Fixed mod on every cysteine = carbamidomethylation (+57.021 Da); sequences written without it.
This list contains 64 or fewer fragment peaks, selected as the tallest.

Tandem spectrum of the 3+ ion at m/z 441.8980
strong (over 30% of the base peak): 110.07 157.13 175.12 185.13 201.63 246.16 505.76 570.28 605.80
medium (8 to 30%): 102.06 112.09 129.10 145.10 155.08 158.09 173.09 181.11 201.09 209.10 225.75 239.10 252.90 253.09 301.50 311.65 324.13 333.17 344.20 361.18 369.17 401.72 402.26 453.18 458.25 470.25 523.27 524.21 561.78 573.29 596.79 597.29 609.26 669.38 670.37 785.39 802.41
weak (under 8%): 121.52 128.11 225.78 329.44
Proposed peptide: IAEAHDAVDARR
Probability: 0.99
Modified residues: none
Chemical formula: C54H90N20O19
Calculated monoisotopic mass: 1322.6691 Da
Precursor error: +2.3 ppm
Intensity explained: 72%
Bonds covered: 8 of 11
Measured neutral mass: 1322.672 Da
Ion assignments:
y1 +R: 175.12
y3 +AR: 402.26
y3++: 201.63
y6++ +AVD: 344.20
y7++ +D: 401.72
y8++ +H: 470.25
y9++ +A: 505.76
y10++ +E: 570.28
y11++ +A: 605.80
b2 +IA: 185.13
y1-NH3: 158.09
y6-H2O: 669.38
y6-NH3: 670.37
y7-NH3: 785.39
y10-NH3++: 561.78
y11-H2O++: 596.79
y11-NH3++: 597.29
a2: 157.13
internal-AE-CO: 173.09
internal-AH-CO: 181.11
internal-AE: 201.09
internal-AH: 209.10
internal-HD: 253.09
internal-AHD: 324.13
internal-EAHD: 453.18
Imm-E: 102.06
Imm-H: 110.07
Imm-R-NH3: 112.09

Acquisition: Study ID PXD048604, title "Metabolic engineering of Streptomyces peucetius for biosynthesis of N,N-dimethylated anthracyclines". Source organism: Streptomyces peucetius subsp. caesius. Proteins were digested with trypsin. Peptides were fragmented with HCD and the spectra were recorded on Q Exactive HF.